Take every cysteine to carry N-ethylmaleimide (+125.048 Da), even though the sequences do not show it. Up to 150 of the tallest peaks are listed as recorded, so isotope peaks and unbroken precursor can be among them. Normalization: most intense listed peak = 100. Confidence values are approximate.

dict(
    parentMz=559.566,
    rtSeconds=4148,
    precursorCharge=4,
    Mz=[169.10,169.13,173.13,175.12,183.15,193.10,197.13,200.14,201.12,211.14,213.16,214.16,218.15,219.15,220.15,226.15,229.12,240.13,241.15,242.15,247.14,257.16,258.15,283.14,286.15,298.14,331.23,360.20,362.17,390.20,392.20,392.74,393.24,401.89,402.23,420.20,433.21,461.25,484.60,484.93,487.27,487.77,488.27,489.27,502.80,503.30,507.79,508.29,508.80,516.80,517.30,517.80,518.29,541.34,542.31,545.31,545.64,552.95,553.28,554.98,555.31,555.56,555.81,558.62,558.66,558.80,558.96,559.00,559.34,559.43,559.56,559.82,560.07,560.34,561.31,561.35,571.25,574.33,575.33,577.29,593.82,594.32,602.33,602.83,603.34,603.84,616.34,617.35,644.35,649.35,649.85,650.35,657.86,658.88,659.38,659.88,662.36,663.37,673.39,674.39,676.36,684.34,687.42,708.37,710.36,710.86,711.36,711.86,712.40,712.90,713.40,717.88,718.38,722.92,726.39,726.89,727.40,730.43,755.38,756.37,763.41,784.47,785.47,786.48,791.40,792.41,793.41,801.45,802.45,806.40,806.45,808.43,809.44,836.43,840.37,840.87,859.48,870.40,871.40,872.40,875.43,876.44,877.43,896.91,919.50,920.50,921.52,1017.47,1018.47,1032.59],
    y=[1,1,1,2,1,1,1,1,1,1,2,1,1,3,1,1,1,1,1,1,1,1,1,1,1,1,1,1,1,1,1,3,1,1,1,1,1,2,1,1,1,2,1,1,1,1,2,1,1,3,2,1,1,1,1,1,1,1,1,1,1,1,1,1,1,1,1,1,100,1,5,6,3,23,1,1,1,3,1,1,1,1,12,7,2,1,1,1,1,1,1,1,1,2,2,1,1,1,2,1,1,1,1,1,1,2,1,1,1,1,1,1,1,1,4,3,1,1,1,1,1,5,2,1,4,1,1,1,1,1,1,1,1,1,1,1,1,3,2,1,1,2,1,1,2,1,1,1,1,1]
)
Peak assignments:
169.10 internal PA
169.13 internal PV-CO
173.13 internal VT-CO
175.12 y1
183.15 internal LP-CO
197.13 internal PV
201.12 internal VT
211.14 internal LP
240.13 internal EK-H2O
258.15 internal EK
283.14 internal PAN
286.15 y2-NH3
360.20 y3
392.74 y7(2+)
393.24 y7(2+) iso1
401.89 y11(3+)
402.23 y11(3+) iso1
420.20 internal PANH
461.25 y4
484.60 b13(3+)
484.93 b13(3+) iso1
507.79 b9-H2O(2+)
508.29 b9-H2O(2+) iso1
508.80 b9-H2O(2+) iso2
516.80 b9(2+)
517.30 b9(2+) iso1
517.80 b9(2+) iso2
518.29 y9(2+)
555.31 prec-NH3(4+)
555.56 prec-NH3(4+) iso1
555.81 prec-NH3(4+) iso2
559.56 prec(4+)
559.82 prec(4+) iso1
560.07 prec(4+) iso2
574.33 y5
575.33 y5 iso1
593.82 y11-NH3(2+)
594.32 y11-NH3(2+) iso1
602.33 y11(2+)
602.83 y11(2+) iso1
603.34 y11(2+) iso2
603.84 y11(2+) iso3
644.35 b6-H2O
649.35 b12-NH3(2+)
649.85 b12-NH3(2+) iso1
650.35 b12-NH3(2+) iso2
657.86 b12(2+)
658.88 y12(2+)
659.38 y12(2+) iso1
659.88 y12(2+) iso2
662.36 b6
663.37 b6 iso1
687.42 y6
717.88 b13-NH3(2+)
718.38 b13-NH3(2+) iso1
722.92 y13(2+)
726.39 b13(2+)
726.89 b13(2+) iso1
727.40 b13(2+) iso2
763.41 a7
784.47 y7
785.47 y7 iso1
786.48 y7 iso2
791.40 b7
792.41 b7 iso1
793.41 b7 iso2
919.50 b8
920.50 b8 iso1
921.52 y8
1032.59 b9
Proposed peptides: {"[-17.0265]-QPRPVTEKLPANHPLLTGQR": "high"}
Modified residues: cyclisation to pyroglutamate on the N-terminus; Formula: C99H163N31O28; Share of listed intensity explained: 37%; Bonds covered: 12 of 19; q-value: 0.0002

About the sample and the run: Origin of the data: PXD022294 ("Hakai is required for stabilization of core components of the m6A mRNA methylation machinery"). Species sampled: Drosophila melanogaster. Conditions of this sample: strain: S2R+; material: cells; silac mix: Hakai knockdown (heavy) vs lacZ control knockdown (light), forward. Proteolysis: trypsin. MS/MS on Q Exactive Plus, fragmentation by HCD.